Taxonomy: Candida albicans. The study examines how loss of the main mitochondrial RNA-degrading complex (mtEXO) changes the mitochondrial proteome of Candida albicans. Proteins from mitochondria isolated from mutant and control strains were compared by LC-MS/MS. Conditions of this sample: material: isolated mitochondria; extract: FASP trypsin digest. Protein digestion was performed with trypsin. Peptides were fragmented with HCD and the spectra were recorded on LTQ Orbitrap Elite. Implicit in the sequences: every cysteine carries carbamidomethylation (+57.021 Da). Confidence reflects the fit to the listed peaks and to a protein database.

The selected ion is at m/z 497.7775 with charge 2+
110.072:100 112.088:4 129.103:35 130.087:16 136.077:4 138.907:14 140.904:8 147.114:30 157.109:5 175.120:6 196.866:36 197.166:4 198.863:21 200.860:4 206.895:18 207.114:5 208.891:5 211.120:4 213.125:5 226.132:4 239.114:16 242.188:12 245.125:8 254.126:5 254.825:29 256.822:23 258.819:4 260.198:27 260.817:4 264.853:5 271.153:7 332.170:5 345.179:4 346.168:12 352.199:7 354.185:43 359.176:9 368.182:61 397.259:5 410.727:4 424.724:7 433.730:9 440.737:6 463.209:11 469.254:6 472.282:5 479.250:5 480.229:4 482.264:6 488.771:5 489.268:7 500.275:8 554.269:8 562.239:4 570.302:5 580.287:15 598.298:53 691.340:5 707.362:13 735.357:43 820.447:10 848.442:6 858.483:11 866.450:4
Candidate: RNPETHLK
Est. probability: 0.98
Elemental formula: C42H71N15O13
Precursor mass error: +4.9 ppm
Intensity explained: 57%
Protein match: Peroxisomal catalase (CAT1, O13289)
Species: Candida albicans
Peak identities:
147.114 → y_1
260.198 → y_2
397.259 → y_3
271.153 → b_2
598.298 → b_5
735.357 → b_6
368.182 → b_6++
848.442 → b_7
424.724 → b_7++
129.103 → y_1-H2O
130.087 → y_1-NH3
242.188 → y_2-H2O
254.126 → b_2-NH3
580.287 → b_5-H2O
359.176 → b_6-H2O++
570.302 → a_5
707.362 → a_6
820.447 → a_7
488.771 → parent-H2O++
489.268 → parent-NH3++
211.120 → internal-TH-CO
239.114 → internal-TH
352.199 → internal-THL
110.072 → imm H
112.088 → imm R-NH3